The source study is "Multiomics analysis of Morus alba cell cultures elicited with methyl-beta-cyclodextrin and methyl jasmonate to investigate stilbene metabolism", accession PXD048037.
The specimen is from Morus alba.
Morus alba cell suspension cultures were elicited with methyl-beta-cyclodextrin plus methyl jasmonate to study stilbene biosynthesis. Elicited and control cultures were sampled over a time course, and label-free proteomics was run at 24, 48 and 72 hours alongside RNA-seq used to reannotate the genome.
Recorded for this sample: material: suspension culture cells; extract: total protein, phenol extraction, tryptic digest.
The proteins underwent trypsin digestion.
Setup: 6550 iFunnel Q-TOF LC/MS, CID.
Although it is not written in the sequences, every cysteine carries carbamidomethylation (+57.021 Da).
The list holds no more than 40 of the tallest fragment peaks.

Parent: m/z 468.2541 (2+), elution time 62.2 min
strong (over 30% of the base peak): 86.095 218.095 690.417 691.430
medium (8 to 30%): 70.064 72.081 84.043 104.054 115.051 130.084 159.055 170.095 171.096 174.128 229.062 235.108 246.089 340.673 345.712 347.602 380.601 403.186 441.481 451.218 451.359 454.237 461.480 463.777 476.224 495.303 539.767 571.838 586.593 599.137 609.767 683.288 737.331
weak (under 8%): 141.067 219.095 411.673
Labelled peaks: imm(P) = 70.064 | imm(V) = 72.081 | imm(L/I) = 86.095 | imm(M) = 104.054 | y1-NH3 = 130.084 | a2 = 218.095 | b2-NH3 = 229.062 | b2 = 246.089 | y6 2+ = 345.712 | y6 = 690.417
Best match: NMPVSLFK [0.55]